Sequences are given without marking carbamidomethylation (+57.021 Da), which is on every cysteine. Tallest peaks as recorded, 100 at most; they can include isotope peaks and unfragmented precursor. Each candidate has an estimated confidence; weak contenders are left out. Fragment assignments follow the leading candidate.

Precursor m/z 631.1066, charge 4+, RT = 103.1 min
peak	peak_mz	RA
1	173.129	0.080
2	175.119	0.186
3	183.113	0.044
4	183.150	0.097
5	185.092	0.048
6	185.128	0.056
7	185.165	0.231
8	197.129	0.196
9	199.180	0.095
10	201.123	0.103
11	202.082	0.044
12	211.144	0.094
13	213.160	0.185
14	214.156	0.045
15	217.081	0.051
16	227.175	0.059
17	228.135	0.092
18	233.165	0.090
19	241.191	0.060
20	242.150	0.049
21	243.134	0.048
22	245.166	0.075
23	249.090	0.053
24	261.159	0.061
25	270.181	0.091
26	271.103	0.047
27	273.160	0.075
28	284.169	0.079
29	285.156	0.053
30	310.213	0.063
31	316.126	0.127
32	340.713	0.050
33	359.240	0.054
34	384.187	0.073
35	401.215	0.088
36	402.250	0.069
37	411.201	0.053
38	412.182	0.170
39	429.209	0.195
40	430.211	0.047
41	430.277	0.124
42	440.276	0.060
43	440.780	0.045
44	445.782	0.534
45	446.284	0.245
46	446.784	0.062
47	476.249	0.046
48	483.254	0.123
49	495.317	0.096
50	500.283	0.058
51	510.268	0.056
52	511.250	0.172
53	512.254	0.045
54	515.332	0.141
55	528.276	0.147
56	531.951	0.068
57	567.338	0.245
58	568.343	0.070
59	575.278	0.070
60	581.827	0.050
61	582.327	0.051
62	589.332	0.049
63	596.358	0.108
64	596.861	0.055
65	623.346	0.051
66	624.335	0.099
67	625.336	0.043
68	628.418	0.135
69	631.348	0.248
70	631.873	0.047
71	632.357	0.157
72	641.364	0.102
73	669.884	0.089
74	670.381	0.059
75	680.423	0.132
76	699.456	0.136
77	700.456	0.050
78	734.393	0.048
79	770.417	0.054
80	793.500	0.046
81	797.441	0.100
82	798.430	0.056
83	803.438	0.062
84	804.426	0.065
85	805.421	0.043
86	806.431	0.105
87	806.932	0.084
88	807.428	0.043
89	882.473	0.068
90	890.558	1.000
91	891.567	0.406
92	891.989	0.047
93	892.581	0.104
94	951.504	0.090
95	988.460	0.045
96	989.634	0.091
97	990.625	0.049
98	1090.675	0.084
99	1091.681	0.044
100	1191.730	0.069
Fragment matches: 175.119 (y1 +R), 359.240 (y3 +AI), 430.277 (y4 +A), 567.338 (y5 +H), 284.169 (y5²⁺), 680.423 (y6 +L), 340.713 (y6²⁺), 793.500 (y7 +L), 890.558 (y8 +P), 445.782 (y8²⁺), 989.634 (y9 +V), 495.317 (y9²⁺), 1090.675 (y10 +T), 1191.730 (y11 +T), 596.358 (y11²⁺), 669.884 (y12²⁺ +M[Oxidation]), 734.393 (y13²⁺ +E), 806.431 (y15²⁺ +GS), 202.082 (b3 +SGG), 316.126 (b4 +N), 429.209 (b5 +L), 528.276 (b6 +V), 641.364 (b7 +L), 797.441 (b9 +VG), 882.473 (y17-H2O²⁺), 411.201 (b5-H2O), 412.182 (b5-NH3), 510.268 (b6-H2O), 511.250 (b6-NH3), 623.346 (b7-H2O), 624.335 (b7-NH3), 401.215 (a5), 500.283 (a6), 173.129 (internal TV-CO), 183.113 (internal TV-H2O), 183.150 (internal PL-CO), 185.128 (internal AI), 185.165 (internal LV-CO), 197.129 (internal VP), 199.180 (internal LL-CO), 201.123 (internal TV), 211.144 (internal PL), 213.160 (internal LV), 217.081 (internal SE), 227.175 (internal LL), 228.135 (internal NL), 249.090 (internal M[Oxidation]T), 270.181 (internal LVG), 285.156 (internal GNL), 310.213 (internal VPL), 430.211 (b5+i), 446.284 (y8²⁺+i), 446.784 (y8²⁺+2i), 512.254 (b6-NH3+i), 568.343 (y5+i), 596.861 (y11²⁺+i), 625.336 (b7-NH3+i), 670.381 (y12²⁺+i), 806.932 (y15²⁺+i), 807.428 (y15²⁺+2i), 891.567 (y8+i), 1091.681 (y10+i)
What it could be:
* SGGNLVLVGLGSEM[Oxidation]TTVPLLHAAIR (near certain)
Elemental formula: C110H189N31O34S
Monoisotopic mass: 2520.3734 Da
Explained intensity: 73%
Source protein: Sorbitol dehydrogenase (SORD, Q00796)
Protein's organism: Homo sapiens
Residues the ladder does not order: S1-G3, V8-G9, G11-S12, A23-I24

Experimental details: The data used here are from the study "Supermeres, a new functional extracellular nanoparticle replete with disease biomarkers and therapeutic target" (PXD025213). Biological source: Homo sapiens. Digestion was done with trypsin. MS instrument: Q Exactive Plus | fragmentation: HCD.